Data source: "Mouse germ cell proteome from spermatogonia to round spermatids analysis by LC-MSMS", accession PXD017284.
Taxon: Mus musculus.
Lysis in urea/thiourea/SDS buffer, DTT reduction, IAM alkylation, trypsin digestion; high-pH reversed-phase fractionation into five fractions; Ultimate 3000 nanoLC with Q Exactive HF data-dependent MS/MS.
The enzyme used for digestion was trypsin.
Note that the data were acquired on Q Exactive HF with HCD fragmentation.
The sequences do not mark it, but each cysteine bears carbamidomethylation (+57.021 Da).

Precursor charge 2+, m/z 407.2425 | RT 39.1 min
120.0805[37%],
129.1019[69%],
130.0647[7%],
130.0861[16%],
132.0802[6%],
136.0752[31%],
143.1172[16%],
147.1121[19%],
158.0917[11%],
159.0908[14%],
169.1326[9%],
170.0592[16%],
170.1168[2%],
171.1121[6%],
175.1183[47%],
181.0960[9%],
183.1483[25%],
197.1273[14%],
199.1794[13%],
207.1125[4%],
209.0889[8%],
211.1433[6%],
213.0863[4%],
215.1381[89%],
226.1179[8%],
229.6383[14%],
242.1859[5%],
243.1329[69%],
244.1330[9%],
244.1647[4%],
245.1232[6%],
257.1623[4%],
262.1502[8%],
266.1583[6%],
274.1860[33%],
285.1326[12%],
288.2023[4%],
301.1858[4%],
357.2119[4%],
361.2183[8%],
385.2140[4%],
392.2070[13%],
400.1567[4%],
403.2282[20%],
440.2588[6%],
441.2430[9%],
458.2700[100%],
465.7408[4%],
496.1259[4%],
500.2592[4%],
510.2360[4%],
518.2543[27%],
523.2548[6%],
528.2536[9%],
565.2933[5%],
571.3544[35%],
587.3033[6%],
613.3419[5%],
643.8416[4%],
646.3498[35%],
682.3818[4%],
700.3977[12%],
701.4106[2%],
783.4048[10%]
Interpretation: LEIPVSR
ID confidence: 99%
Close rivals: -
Modifications: none | Precursor error: -6.3 ppm | Bond coverage: 6 of 6 | Protein match: Tight junction-associated protein 1 (Tjap1, Q9DCD5) | Position in protein: 23-29 | Residues the ladder does not order: none
Ion assignments: 175.1183 y1; 262.1502 y2; 361.2183 y3; 458.2700 y4; 229.6383 y4++; 571.3544 y5; 700.3977 y6; 243.1329 b2; 158.0917 y1-NH3; 245.1232 y2-NH3; 440.2588 y4-H2O; 441.2430 y4-NH3; 682.3818 y6-H2O; 215.1381 a2; 169.1326 internal PV-CO; 183.1483 internal IP-CO; 197.1273 internal PV; 211.1433 internal IP